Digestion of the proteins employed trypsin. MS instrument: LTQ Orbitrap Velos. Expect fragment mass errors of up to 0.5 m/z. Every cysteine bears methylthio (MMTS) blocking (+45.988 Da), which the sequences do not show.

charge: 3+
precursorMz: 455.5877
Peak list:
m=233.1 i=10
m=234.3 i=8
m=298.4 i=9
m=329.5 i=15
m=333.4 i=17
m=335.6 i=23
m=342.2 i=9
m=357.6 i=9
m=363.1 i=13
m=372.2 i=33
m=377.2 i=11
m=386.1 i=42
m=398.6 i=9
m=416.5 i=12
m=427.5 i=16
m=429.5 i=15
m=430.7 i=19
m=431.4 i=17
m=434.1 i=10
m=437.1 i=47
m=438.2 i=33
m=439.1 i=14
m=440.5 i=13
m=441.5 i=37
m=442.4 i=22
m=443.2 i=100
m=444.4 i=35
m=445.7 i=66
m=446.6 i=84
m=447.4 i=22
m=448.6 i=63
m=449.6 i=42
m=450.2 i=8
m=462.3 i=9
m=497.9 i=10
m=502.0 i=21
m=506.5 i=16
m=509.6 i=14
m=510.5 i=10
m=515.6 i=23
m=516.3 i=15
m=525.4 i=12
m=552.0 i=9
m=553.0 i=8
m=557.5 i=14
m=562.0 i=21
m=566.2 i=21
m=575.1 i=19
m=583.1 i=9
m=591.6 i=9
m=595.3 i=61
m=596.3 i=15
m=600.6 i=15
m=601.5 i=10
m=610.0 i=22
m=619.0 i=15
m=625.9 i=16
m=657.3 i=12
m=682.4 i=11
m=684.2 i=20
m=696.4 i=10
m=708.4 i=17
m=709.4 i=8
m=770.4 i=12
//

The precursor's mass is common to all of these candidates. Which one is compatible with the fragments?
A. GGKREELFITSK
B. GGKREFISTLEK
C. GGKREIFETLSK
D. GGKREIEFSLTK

It is A, GGKREELFITSK. For the b and y ions, the match counts are 15 for A, 4 for B, 8 for C and 9 for D.

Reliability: 99%
Ion assignments: 329.5: b6 2+ | 386.1: b7 2+ | 437.1: y11 3+ | 448.6: y4 | 562.0: y9 2+ | 595.3: y5 | 596.3: y5 M+1 | 610.0: b11 2+ | 625.9: y10 2+ | 657.3: b6 | 708.4: y6 | 709.4: y6 M+1 | 770.4: b7